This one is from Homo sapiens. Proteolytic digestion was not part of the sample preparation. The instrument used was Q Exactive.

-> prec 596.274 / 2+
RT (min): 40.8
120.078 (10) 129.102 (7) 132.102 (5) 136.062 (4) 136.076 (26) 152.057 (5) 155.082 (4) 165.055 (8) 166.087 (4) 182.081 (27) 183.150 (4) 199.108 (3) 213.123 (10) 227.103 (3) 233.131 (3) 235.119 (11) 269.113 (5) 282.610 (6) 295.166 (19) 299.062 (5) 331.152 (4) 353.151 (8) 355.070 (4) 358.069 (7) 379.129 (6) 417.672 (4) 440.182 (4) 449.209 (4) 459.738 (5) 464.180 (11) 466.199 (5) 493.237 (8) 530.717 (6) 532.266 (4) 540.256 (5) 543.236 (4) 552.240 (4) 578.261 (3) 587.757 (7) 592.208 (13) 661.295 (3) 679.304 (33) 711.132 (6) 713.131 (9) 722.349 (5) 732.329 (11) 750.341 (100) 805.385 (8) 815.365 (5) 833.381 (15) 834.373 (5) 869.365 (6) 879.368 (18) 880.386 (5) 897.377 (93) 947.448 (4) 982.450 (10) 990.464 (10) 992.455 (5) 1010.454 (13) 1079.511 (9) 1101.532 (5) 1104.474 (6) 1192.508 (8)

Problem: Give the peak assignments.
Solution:
182.081 y1
295.166 y2
235.119 b2
449.209 b4
679.304 b6
750.341 b7
897.377 b8
1010.454 b9
661.295 b6-H2O
331.152 b6-H2O(2+)
732.329 b7-H2O
833.381 b8-CH4SO
879.368 b8-H2O
440.182 b8-H2O(2+)
992.455 b9-H2O
722.349 a7
587.757 prec-NH3(2+)
136.076 imm. Y

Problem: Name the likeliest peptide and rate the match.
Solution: HPDVTEAM(+15.99)LY
Reliability: 99%

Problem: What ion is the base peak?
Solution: The signal at m/z 750.341 is annotated b7: the first 7 residues (HPDVTEA), charge 1+.

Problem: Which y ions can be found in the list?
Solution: y1 and y2.